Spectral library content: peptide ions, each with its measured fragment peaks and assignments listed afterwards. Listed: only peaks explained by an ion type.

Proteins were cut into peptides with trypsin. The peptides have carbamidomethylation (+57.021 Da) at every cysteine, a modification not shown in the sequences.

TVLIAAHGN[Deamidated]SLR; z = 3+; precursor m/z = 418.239
110.071 | 17 H immonium
112.087 | 1 R-17 immonium
157.133 | 5 int(IA-28)
158.092 | 3 y1-17
173.128 | 100 a2
175.118 | 18 y1
181.108 | 2 int(AH-28)
185.128 | 5 int(IA)
185.164 | 5 int(VL-28)
199.180 | 25 int(LI-28)
201.123 | 20 b2
209.102 | 4 int(AH)
213.159 | 3 int(VL)
227.175 | 12 int(LI)
256.164 | 1 int(IAA)
271.175 | 1 y2-17
280.139 | 4 int(AAH)
288.202 | 2 y2
298.211 | 8 int(LIA)
310.113 | 1 int(HGN[Deamidated])
342.673 | 30 y6^2+
375.234 | 21 y3
378.192 | 10 y7^2+
393.224 | 1 int(IAAH)
404.705 | 2 y8-18^2+
413.710 | 21 y8^2+
470.252 | 10 y9^2+
490.260 | 6 y4
526.794 | 11 y10^2+
530.260 | 1 y5-17
547.281 | 30 y5
684.340 | 15 y6
755.378 | 11 y7
826.413 | 24 y8
939.498 | 2 y9
Confidence: 99%